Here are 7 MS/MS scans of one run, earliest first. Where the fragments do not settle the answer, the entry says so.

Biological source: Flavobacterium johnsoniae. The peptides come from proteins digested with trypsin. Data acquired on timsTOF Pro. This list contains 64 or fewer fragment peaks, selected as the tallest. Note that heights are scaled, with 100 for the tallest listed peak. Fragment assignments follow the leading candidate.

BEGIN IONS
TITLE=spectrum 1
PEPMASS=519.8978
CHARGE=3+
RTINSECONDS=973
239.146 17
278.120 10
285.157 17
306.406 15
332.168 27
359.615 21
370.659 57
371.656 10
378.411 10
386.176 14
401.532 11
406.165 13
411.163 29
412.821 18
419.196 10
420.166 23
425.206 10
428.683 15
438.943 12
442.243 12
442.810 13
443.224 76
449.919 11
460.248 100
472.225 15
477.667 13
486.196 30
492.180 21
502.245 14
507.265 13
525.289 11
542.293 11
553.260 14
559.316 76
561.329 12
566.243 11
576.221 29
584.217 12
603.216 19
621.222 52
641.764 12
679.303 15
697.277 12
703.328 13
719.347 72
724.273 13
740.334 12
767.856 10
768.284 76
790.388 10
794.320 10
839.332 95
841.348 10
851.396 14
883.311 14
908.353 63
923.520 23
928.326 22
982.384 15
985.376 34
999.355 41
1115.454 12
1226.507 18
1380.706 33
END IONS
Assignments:
y_4	460.25
y_5	559.32
y_6	719.35
y_7	790.39
b_5	492.18
b_6	621.22
b_7	768.28
b_8	839.33
b_8++	420.17
b_9	999.36
y_4-NH3	443.22
y_5-NH3	542.29
b_6-H2O	603.22
b_8-H2O++	411.16
b_13-H2O++	697.28
Sequences that fit:
- AN(-nh3)GEHEFAC(cam)VQGQK (70%)

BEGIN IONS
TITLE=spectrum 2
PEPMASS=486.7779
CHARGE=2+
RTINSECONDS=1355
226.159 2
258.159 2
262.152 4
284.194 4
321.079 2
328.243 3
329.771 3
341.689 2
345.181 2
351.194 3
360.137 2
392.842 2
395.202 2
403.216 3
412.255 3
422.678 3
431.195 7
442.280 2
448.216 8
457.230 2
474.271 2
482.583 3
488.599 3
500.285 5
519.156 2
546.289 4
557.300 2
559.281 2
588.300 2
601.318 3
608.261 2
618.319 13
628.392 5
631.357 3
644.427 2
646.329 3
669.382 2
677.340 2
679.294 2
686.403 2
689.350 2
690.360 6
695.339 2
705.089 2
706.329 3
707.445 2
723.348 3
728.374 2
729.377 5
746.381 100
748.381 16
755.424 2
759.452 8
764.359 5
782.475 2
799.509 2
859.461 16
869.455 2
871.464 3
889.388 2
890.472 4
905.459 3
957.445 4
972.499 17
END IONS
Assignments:
y_2	262.15
y_4	448.22
y_6	618.32
y_7	689.35
y_7++	345.18
y_8	746.38
y_9	859.46
b_3	284.19
b_5	412.26
y_4-NH3	431.20
y_8-H2O	728.37
Sequences that fit:
- IIGAGIGESR (99%)

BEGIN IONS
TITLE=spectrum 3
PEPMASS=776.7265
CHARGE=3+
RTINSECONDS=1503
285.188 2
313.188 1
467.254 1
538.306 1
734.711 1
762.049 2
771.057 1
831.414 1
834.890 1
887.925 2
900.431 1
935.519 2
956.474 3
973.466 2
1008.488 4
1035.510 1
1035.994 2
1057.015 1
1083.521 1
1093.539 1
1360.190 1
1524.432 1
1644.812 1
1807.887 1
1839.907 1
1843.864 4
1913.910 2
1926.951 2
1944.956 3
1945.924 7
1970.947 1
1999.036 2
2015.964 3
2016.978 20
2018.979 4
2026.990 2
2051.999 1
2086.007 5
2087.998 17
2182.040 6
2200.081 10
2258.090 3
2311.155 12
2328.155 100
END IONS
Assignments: -
Sequences that fit: no confident match

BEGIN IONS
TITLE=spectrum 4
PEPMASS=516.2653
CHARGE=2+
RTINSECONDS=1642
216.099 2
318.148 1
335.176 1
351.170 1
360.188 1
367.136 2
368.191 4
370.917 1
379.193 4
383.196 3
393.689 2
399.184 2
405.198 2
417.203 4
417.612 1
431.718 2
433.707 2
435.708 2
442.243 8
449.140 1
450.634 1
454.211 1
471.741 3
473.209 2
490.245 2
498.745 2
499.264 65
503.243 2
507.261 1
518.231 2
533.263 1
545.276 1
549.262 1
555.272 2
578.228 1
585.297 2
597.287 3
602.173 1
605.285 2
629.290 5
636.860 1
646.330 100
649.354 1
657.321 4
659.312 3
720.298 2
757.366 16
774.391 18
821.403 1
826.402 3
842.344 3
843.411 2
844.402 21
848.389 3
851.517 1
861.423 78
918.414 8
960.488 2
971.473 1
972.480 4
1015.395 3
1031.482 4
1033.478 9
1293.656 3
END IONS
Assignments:
y_4	442.24
y_5	499.26
y_6	646.33
y_7	774.39
y_8	861.42
y_9	960.49
b_5	533.26
y_7-NH3	757.37
y_8-H2O	843.41
y_8-NH3	844.40
y_9-H2O++	471.74
b_4-H2O	368.19
prec-H2O++	507.26
internal-SQ	216.10
Sequences that fit:
- AVSQFGLN(-nh3)GR (70%)

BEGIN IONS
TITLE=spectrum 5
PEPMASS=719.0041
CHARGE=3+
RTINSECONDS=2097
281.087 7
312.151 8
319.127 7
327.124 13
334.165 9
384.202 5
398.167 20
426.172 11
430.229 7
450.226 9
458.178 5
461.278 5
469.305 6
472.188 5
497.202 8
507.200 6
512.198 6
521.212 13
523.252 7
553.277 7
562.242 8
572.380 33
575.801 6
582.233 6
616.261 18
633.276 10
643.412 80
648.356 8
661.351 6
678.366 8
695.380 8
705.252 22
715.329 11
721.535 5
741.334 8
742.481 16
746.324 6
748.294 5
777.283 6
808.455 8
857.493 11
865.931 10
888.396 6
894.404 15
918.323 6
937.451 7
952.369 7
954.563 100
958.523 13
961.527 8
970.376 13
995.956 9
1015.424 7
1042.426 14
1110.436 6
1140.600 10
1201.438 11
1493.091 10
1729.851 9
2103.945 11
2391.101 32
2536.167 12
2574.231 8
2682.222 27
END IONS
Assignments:
y_6	572.38
y_7	643.41
y_8	742.48
y_9	857.49
y_10	954.56
y_17	1729.85
b_6	497.20
b_10	970.38
b_11++	521.21
b_12	1201.44
b_10-H2O	952.37
b_11-H2O++	512.20
b_15-NH3++	748.29
b_21-H2O++	995.96
internal-C(cam)PDV	472.19
Sequences that fit:
- D(-h2o)GDGVADKDDAC(cam)PDVAGLAALK (15%)
- DGD(-h2o)GVADKDDAC(cam)PDVAGLAALK (15%)
The doubt is over which residue is modified.

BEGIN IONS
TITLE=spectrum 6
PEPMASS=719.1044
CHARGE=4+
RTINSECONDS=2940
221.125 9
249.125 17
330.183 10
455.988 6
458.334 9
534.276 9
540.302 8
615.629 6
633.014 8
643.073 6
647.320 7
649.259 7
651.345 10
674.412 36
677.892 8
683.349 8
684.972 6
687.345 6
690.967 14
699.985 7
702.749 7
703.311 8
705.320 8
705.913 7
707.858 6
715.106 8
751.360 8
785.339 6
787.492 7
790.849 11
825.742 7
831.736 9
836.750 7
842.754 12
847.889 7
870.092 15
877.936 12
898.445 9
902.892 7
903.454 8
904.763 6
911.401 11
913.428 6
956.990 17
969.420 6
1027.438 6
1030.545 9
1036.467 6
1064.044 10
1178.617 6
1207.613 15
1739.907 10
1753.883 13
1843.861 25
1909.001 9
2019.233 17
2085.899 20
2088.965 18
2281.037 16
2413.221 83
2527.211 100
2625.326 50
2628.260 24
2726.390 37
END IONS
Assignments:
y_4	458.33
y_6	674.41
y_7	787.49
y_16++	877.94
y_18++	956.99
y_26	2625.33
y_27	2726.39
b_2	249.13
b_26	2628.26
b_3-H2O	330.18
a_2	221.13
Sequences that fit:
- FTVNGGTANVGTIALTSNSNELSEIVVK, carrying a calcium ion in place of two protons (+37.947 Da) at an undetermined site (40%)

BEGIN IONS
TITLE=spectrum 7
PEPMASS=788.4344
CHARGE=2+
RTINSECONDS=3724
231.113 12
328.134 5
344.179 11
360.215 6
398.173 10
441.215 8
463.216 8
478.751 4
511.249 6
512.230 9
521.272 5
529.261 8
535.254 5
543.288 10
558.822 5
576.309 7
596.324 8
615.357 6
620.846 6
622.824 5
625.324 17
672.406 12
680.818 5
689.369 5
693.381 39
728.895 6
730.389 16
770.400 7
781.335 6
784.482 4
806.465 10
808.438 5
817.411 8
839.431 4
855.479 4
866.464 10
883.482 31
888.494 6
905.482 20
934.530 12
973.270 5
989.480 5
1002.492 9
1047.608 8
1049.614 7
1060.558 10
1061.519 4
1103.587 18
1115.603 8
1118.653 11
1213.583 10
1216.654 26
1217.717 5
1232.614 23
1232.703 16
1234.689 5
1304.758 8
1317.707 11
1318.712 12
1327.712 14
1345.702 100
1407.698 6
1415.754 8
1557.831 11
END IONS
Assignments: -
Sequences that fit: unidentified